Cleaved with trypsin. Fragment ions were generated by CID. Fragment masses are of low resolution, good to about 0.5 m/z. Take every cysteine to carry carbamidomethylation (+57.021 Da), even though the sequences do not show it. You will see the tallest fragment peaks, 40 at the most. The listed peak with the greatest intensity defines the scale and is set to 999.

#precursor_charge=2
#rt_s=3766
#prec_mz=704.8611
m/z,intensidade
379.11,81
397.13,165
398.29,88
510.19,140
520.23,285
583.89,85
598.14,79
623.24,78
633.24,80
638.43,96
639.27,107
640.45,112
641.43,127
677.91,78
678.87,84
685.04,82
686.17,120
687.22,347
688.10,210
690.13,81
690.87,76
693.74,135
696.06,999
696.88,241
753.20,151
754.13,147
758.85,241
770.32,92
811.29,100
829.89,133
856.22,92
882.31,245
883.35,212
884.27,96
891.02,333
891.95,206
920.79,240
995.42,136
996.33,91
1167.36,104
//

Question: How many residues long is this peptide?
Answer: Length: 12 residues.

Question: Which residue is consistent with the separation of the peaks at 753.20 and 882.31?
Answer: It works out to 129.11, which fits glutamate (E) (residue mass 129.04).

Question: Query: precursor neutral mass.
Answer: 1407.708 Da, which is the difference m/z − 1.00728 multiplied by 2.

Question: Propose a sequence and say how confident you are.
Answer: QLTALEDFNVMK
Chance of being right: 99%
Other contenders: n/a

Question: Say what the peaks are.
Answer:
b4-NH3+: 397.13
b5-NH3+: 510.19
y5+ or b6-H2O+: 638.43
b6-NH3+: 639.27
parent-H2O++: 696.06
y6+: 753.20
y7+: 882.31
y8+: 995.42
y8+ iso1: 996.33
y10+: 1167.36

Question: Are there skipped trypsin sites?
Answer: Zero.

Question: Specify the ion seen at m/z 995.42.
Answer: m/z 995.42 is due to y8+, that is, the last 8 residues (LEDFNVMK), charge 1+.

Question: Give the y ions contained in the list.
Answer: y6, y7, y8 and y10.

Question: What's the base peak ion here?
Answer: What appears at m/z 696.06 is parent-H2O++, namely the whole peptide after loss of water.